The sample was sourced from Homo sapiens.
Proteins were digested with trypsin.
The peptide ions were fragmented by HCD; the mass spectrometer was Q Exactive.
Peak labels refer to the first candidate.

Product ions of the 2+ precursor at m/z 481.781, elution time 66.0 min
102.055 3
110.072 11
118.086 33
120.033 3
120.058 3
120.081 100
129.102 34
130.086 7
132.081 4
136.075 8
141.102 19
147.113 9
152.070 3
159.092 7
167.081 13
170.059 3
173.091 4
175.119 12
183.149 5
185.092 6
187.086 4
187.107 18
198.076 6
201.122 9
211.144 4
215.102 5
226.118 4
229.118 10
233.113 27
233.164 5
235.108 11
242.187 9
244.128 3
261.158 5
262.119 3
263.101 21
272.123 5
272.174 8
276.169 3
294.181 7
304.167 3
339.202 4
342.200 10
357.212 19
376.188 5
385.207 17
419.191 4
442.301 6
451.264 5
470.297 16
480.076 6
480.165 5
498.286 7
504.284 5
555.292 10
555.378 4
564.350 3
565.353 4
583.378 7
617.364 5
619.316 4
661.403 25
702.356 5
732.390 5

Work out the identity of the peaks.
y1 at 118.09, imm. F at 120.08, y2-H2O at 215.10, y2 at 233.11, b2 at 242.19, b3-H2O at 339.20, internal-DII at 342.20, b3 at 357.21, internal-IFD at 376.19, a4 at 442.30, b4 at 470.30, b5 at 583.38

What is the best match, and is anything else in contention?
LKDIIFDV
Confidence: near certain, 99%

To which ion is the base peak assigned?
The peak at m/z 120.081 is imm. F: the immonium ion of phenylalanine.

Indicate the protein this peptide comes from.
RNA ligase 1 (RLIG1, Q8N999), residues 318 to 325.

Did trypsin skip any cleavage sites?
Cleavage was missed after K2, for a total of 1.